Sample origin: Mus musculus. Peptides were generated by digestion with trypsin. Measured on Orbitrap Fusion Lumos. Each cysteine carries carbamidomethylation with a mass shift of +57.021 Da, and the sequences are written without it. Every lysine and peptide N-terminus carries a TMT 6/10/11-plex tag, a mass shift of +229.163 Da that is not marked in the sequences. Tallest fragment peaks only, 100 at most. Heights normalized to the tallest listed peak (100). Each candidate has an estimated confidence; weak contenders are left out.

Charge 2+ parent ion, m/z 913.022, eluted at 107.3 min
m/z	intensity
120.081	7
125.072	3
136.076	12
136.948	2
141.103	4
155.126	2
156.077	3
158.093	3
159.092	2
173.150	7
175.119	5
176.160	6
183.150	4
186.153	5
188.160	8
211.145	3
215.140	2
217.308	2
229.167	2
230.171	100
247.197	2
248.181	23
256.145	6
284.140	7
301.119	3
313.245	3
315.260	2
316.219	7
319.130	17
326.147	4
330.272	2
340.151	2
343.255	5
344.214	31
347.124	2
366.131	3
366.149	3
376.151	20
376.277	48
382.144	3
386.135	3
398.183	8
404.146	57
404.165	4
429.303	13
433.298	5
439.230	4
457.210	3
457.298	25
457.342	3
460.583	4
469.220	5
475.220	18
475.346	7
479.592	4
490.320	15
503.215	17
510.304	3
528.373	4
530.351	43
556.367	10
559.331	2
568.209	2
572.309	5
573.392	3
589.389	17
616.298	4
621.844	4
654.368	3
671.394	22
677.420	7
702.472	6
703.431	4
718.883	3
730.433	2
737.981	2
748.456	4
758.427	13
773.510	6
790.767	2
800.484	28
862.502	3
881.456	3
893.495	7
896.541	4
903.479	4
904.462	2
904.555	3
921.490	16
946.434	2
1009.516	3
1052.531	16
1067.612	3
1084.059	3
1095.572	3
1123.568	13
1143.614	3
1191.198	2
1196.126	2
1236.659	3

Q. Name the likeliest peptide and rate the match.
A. NLVDSYMAIVNK - 0.99

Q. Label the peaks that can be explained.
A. [(136.076, "imm(Y)"), (230.171, "intact tag"), (316.219, "a1+"), (344.214, "b1+"), (366.131, "internal DSY"), (366.149, "internal YMA"), (376.277, "y1+"), (382.144, "internal SYM"), (429.303, "a2+"), (457.298, "b2+"), (490.320, "y2+"), (528.373, "a3+"), (556.367, "b3+"), (589.389, "y3+"), (654.368, "b4-NH3+"), (671.394, "b4+"), (702.472, "y4+"), (730.433, "a5+"), (758.427, "b5+"), (773.510, "y5+"), (893.495, "a6+"), (903.479, "b6-H2O+"), (904.462, "b6-NH3+"), (904.555, "y6+"), (921.490, "b6+"), (1052.531, "b7+"), (1067.612, "y7+"), (1095.572, "a8+"), (1123.568, "b8+"), (1236.659, "b9+")]

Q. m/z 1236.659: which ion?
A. m/z 1236.659: b9+, the first 9 residues (NLVDSYMAI), charge 1+.

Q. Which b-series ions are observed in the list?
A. b1, b2, b3, b4, b5, b6, b7, b8 and b9.

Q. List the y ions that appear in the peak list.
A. y1, y2, y3, y4, y5, y6 and y7.

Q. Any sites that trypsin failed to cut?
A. No.